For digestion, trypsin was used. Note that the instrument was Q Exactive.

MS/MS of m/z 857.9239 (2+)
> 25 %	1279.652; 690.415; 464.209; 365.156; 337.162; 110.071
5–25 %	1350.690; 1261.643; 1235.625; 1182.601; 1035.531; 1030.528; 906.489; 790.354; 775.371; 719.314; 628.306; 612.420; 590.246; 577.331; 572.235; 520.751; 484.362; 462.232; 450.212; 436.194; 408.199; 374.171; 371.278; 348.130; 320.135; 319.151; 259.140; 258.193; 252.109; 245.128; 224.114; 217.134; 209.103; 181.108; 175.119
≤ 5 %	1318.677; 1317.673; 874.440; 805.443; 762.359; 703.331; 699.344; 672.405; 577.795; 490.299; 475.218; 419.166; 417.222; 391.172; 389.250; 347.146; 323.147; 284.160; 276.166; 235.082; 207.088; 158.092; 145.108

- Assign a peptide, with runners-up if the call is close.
  (+42.01)-ANHAPFETDISTLTR 0.99

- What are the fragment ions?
  imm H = 110.071 | b3 = 365.156 | y11 = 1279.652 | a3 = 337.162 | y6 = 690.415 | y1 = 175.119 | int(PFETD) = 590.246 | b4 = 436.194 | b3-17 = 348.130 | int(NH-28) = 224.114 | y12 = 1350.690 | y8 = 906.489 | int(HA-28) = 181.108 | int(HA) = 209.103 | int(PFE) = 374.171 | int(PF) = 245.128 | int(PF-28) = 217.134 | a4 = 408.199 | int(NH) = 252.109 | y10 = 1182.601 | y11-18 = 1261.643 | y5 = 577.331 | y9 = 1035.531 | y2-17 = 259.140 | b4-17 = 419.166 | y2 = 276.166 | int(PFET) = 475.218 | y7 = 805.443 | y1-17 = 158.092 | b14-17^2 = 762.359 | b3-18 = 347.146 | int(PFETDI) = 703.331 | y3 = 389.250 | y6-18 = 672.405 | int(NHA) = 323.147 | y4 = 490.299